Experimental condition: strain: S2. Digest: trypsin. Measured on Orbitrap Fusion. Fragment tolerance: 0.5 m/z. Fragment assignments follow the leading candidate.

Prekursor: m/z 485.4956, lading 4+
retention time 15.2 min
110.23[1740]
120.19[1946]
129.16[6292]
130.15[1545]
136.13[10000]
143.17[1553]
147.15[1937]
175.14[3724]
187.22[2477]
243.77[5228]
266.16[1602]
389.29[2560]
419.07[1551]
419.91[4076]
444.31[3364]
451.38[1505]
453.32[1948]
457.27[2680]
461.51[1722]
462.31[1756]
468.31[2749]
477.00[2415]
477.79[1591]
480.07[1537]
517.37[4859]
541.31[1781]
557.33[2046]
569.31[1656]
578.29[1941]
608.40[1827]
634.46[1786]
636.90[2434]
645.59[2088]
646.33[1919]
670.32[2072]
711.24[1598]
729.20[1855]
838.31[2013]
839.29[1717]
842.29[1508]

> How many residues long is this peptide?
17 amino acid residues.

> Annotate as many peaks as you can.
y1: 175.14
y3: 389.29
y4^2: 243.77
b2: 266.16
b8^2: 453.32
b9^2: 517.37
y4-18: 468.31
b5-18: 578.29
b8-18^2: 444.31
b11-18^2: 608.40
y11^2 or b12-18^2: 636.90
Imm-Y: 136.13

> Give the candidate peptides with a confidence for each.
HQGLC[+57.0215]ATHQVTGYPTLR
Match confidence: almost certain
Competing matches: n/a